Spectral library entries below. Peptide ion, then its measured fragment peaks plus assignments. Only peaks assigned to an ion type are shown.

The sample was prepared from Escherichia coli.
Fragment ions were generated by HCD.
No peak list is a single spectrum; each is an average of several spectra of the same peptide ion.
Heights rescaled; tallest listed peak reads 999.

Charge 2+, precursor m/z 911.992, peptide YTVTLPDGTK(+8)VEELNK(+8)
136.075	999	immonium Y
137.116	978	y1-H2O
155.127	240	y1
237.123	611	a2
247.107	836	b2-H2O
265.117	787	b2
269.170	214	y2
270.108	128	internal-PDG
284.159	493	internal-TVT-H2O
302.170	203	internal-TVT
346.175	398	b3-H2O
371.154	208	internal-PDGT
447.223	458	b4-H2O
465.234	175	b4
507.264	325	internal-PDGTK(+8)
511.295	102	y4
606.331	182	internal-PDGTK(+8)V
623.335	123	y11²⁺
640.338	167	y5
739.406	144	y6
1033.584	180	y9
1245.663	419	y11
Est. probability: 99%

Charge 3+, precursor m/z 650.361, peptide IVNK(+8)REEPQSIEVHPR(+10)
110.072	895	immonium H
185.128	374	y1
185.166	999	a2
213.161	198	b2
226.120	142	internal-PQ
237.136	71	internal-VH
282.181	723	y2
419.241	324	y3
518.310	646	y4
647.353	976	y5
760.440	357	y6
829.453	74	y7-H2O
847.471	686	y7
873.970	549	b15-H2O²⁺
958.510	135	y8-NH3
975.526	164	y8
1072.581	271	y9
Est. probability: 99%